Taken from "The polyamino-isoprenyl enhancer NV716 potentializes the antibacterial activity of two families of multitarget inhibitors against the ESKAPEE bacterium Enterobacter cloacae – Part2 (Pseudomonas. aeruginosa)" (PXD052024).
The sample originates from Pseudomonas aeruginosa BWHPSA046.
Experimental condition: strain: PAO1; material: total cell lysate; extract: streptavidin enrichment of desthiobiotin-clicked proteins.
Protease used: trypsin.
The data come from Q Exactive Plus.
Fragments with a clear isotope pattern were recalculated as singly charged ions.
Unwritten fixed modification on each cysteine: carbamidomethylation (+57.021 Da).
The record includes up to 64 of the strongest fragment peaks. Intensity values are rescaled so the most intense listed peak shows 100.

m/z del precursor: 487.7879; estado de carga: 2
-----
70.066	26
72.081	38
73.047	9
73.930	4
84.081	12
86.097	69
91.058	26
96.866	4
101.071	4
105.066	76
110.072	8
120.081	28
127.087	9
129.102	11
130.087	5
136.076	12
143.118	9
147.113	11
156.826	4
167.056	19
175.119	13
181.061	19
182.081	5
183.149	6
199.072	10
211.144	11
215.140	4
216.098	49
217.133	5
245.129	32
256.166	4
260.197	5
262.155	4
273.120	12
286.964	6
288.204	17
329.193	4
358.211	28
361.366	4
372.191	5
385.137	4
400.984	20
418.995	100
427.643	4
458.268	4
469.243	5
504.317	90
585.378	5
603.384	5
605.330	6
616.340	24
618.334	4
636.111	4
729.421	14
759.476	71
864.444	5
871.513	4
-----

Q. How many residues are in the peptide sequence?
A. Number of residues: 9.

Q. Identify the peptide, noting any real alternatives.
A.
* SQGVVPFLK	0.99

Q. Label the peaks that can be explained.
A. imm(P) (70.066), imm(V) (72.081), imm(K-NH3) (84.081), imm(L/I) (86.097), imm(Q) (101.071), imm(F) (120.081), y1-H2O (129.102), y1-NH3 (130.087), y1 (147.113), b2-NH3 (199.072), b2 (216.098), PF-CO internal (217.133), PF internal (245.129), GVV internal (256.166), y2 (260.197), b3 (273.120), PFL internal (358.211), b4 (372.191), y4 (504.317), y5 (603.384), y7 (759.476)

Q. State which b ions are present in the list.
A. b2, b3 and b4.

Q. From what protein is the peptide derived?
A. Ribonucleoside-diphosphate reductase (ALP65_04499, A0A3M5DRQ5), residues 439 to 447; it is shared, with other genes numbering 4.